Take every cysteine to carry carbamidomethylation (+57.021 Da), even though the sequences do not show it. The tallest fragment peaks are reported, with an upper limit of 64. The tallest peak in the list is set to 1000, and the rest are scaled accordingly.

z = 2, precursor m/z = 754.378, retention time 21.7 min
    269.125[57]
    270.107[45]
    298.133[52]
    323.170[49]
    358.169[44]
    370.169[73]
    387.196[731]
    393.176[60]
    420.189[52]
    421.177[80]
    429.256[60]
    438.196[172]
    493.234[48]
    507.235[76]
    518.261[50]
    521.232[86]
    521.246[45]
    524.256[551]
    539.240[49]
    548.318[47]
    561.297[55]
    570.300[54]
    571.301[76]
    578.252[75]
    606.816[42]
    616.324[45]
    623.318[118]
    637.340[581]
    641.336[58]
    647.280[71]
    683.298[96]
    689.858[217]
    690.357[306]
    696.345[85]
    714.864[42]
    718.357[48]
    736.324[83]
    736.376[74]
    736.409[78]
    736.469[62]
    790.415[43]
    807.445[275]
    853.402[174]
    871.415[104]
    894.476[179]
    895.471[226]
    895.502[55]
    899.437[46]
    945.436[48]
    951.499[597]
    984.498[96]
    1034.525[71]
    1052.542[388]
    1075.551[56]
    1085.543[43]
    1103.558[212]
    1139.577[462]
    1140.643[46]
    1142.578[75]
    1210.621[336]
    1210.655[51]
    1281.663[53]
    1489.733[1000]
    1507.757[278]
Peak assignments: 387.196 -> y3, 524.256 -> y4, 637.340 -> y5, 736.409 -> y6, 807.445 -> y7, 894.476 -> y8, 951.499 -> y9, 1052.542 -> y10, 1139.577 -> y11, 570.300 -> y11^2, 1210.621 -> y12, 1281.663 -> y13, 641.336 -> y13^2, 689.858 -> y14^2, 871.415 -> b10, 984.498 -> b11, 370.169 -> y3-NH3, 507.235 -> y4-NH3, 790.415 -> y7-NH3, 1034.525 -> y10-H2O, 518.261 -> y10-NH3^2, 438.196 -> b5-H2O, 539.240 -> b6-H2O, 683.298 -> b8-H2O, 853.402 -> b10-H2O, 1103.558 -> b12-H2O, 1507.757 -> precursor, 690.357 -> y14^2 M+1
Interpretation: EPAASTGSAVLHPDR
Posterior probability: 0.99
Alternative assignments: n/a
Calculated mass: 1506.7427 Da
Intensity explained: 66%
Bonds covered: 12 of 14
Measured neutral mass: 1506.741 Da
Residues whose order the peaks leave open: P13-R15

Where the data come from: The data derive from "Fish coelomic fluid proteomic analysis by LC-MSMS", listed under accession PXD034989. The protein sample was treated with trypsin for digestion. What were the spectra measured on? timsTOF Pro.